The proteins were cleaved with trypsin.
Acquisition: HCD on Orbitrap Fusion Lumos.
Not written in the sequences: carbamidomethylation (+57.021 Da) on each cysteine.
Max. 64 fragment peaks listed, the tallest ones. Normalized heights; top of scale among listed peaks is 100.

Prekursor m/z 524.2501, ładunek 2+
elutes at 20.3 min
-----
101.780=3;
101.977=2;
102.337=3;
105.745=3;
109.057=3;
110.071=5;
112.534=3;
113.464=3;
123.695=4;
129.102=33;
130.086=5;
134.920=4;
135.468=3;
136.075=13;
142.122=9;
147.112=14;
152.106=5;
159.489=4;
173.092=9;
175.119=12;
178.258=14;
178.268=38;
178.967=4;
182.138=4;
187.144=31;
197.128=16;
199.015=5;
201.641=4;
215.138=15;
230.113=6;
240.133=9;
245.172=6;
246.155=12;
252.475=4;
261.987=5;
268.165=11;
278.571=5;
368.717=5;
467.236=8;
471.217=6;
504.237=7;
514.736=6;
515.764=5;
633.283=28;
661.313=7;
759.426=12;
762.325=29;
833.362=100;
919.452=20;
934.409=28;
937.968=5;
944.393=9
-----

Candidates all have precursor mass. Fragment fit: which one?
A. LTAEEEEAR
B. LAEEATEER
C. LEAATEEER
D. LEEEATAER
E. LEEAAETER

Answer A: LTAEEEEAR. b and y ions matched to peaks: 8 for A, 2 for B, 2 for C, 2 for D and 2 for E.

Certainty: 0.99
Explained peaks:
173.092	int TA
175.119	y1+
187.144	a2+
197.128	b2-H2O+
215.138	b2+
246.155	y2+
268.165	b3-H2O+
504.237	y4+
633.283	y5+
762.325	y6+
833.362	y7+
934.409	y8+